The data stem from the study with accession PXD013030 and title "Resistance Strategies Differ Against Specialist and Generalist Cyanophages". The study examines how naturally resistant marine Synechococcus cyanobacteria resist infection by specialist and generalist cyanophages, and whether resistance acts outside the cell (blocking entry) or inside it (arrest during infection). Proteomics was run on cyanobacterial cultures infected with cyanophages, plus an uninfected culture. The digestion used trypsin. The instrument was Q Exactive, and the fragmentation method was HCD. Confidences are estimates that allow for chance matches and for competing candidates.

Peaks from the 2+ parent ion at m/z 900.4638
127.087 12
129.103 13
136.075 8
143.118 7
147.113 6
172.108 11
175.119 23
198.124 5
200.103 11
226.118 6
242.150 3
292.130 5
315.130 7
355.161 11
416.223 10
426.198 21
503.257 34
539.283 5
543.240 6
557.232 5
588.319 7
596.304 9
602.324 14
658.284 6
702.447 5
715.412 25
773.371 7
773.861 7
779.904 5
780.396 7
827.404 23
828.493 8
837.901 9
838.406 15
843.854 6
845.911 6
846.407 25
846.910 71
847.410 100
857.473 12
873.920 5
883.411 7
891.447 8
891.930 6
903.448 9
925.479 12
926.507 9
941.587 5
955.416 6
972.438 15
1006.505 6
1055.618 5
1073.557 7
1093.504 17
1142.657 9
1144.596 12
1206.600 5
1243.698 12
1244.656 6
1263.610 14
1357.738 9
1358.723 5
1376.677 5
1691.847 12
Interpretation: [Carbamidomethyl]-AADQNTSNLILVSGPSR (0.70)
Fragment assignments: 175.119 y(1) +R, 416.223 y(4) +GPS, 503.257 y(5) +S, 602.324 y(6) +V, 715.412 y(7) +L, 828.493 y(8) +I, 941.587 y(9) +L, 1055.618 y(10) +N, 1142.657 y(11) +S, 1243.698 y(12) +T, 1357.738 y(13) +N, 200.103 b(2) +[Carbamidomethyl]-AA, 315.130 b(3) +D, 557.232 b(5) +QN, 658.284 b(6) +T, 972.438 b(9) +SNL, 955.416 b(9)-NH3, 172.108 a(2), 891.447 precursor-H2O++